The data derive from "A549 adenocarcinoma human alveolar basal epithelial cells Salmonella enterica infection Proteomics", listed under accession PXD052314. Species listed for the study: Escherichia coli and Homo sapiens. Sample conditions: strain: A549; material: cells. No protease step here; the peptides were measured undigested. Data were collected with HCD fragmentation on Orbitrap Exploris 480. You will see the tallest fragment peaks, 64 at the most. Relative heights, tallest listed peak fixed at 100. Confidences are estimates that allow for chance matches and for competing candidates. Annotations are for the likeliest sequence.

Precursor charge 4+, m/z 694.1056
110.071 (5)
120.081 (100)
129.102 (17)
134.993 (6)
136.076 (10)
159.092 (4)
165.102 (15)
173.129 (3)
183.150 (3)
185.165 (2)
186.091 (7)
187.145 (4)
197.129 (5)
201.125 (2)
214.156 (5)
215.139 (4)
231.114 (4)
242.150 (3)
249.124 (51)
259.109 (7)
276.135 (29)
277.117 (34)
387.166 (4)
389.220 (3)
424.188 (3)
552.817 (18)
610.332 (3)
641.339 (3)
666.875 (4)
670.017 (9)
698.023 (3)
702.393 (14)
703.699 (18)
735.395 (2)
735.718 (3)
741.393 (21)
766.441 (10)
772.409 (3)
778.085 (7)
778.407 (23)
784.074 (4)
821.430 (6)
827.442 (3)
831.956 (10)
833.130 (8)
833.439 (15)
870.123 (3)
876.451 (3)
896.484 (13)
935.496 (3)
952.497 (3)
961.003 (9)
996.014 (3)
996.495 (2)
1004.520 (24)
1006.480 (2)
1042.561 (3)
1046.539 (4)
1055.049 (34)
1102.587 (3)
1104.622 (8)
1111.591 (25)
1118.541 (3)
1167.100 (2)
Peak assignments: 1104.622 y9, 552.817 y9 2+, 610.332 y10 2+, 666.875 y11 2+, 702.393 y12 2+, 766.441 y13 2+, 831.956 y14 2+, 896.484 y15 2+, 961.003 y16 2+, 1004.520 y17 2+, 670.017 y17 3+, 1055.049 y18 2+, 703.699 y18 3+, 1111.591 y19 2+, 741.393 y19 3+, 784.074 y20 3+, 277.117 b2, 424.188 b3, 952.497 y16-NH3 2+, 996.014 y17-NH3 2+, 1046.539 y18-NH3 2+, 1102.587 y19-H2O 2+, 1167.100 y20-NH3 2+, 259.109 b2-H2O, 249.124 a2, 187.145 int LT-CO, 197.129 int LT-H2O, 214.156 int QL-CO, 215.139 int LT, 242.150 int QL, 276.135 int FQ, 389.220 int FQL, 120.081 imm F, 136.076 imm Y
Top candidate: FEFQLTSEEMKAIDGLNRNVRYL
Certainty: near certain
Competing matches: -
Mass error: +1.0 ppm; Matched intensity: 75%; Observed mass: 2772.393 Da; Order not shown by the fragments: F1-E2, G15-L23